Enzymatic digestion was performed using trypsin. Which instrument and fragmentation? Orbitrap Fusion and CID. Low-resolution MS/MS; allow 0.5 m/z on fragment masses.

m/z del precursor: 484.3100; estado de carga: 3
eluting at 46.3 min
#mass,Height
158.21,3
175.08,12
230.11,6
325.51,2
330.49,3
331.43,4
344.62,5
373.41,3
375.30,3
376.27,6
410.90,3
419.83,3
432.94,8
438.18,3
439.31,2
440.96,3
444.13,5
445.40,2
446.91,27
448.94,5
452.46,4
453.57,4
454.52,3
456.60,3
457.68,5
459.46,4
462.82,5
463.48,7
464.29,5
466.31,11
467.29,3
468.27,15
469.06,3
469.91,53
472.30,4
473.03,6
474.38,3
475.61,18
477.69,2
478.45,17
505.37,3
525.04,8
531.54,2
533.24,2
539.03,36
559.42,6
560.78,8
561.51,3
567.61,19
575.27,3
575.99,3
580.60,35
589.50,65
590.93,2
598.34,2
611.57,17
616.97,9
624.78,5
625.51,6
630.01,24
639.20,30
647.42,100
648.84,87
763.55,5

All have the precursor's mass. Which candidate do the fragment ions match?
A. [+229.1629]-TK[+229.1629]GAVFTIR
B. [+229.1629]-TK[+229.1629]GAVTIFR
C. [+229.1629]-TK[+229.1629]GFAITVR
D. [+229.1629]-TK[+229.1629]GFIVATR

Option C: [+229.1629]-TK[+229.1629]GFAITVR.

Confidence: very strong
Peak assignments:
b7++ 589.50
b6++ 539.03
b7-H2O++ 580.60
b8++ 639.20
b4++ 446.91
b8-H2O++ 630.01
p-H2O+++ 478.45
y1 175.08
y8++ 560.78
y5 559.42
y7 763.55
y3 375.30